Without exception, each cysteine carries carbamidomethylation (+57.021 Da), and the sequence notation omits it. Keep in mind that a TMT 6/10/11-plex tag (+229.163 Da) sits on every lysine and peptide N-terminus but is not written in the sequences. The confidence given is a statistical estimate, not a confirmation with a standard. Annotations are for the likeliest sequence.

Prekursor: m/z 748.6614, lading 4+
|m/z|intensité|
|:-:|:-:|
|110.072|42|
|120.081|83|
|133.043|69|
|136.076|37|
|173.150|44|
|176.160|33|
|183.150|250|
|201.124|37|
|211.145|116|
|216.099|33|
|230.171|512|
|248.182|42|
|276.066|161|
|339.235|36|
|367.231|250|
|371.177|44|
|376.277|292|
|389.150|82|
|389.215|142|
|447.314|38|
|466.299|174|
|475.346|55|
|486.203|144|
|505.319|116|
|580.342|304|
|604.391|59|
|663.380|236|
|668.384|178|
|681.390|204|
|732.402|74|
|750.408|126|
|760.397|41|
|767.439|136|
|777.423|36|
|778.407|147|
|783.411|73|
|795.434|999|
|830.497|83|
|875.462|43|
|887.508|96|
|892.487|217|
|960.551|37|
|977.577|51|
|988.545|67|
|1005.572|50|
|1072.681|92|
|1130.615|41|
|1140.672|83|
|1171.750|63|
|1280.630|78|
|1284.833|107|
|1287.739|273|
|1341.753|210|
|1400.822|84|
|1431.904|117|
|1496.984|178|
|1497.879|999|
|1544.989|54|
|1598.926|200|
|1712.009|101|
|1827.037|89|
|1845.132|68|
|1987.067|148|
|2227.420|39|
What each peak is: y1 376.28 | y2 505.32 | y3 668.38 | y4 783.41 | y5 1140.67 | y6 1287.74 | y7 1400.82 | y8 1497.88 | y9 1598.93 | y10 1712.01 | y11 1827.04 | y12 1987.07 | b1 367.23 | b2 466.30 | b3 580.34 | b4 681.39 | b5 795.43 | b6 892.49 | b7 1005.57 | b9 1280.63 | b4-H2O 663.38 | b5-H2O 777.42 | b5-NH3 778.41 | b5-H2O++ 389.22 | b6-NH3 875.46 | b7-NH3 988.55 | a1 339.24 | a5 767.44 | a7 977.58 | internal PL-CO 183.15 | internal PL 211.15 | internal NT 216.10 | internal CD 276.07 | internal PLC 371.18 | internal LCD 389.15 | internal PLCD 486.20 | internal PIFKD 830.50 | Imm-H 110.07 | Imm-F 120.08 | Imm-C(cam) 133.04 | Imm-Y 136.08 | tag ion 230.17
Leading candidate: HVNTNPLCDLTPIFKDYEK (99%)
PTMs: only the fixed ones | Chemical formula: C127[13C]12H218N29[15N]3O38S | Calculated mass: 2990.6144 Da | Error: +0.7 ppm | Matched intensity: 82% | Bonds covered: 18 of 18 | Organism: Homo sapiens

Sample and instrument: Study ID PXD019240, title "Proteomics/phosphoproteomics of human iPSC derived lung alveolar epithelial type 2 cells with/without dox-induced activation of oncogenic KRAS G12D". This one is from Homo sapiens. The peptides result from digestion with trypsin. Instrument used: Q Exactive HF-X. Note that fragments of known charge are reported as if singly charged.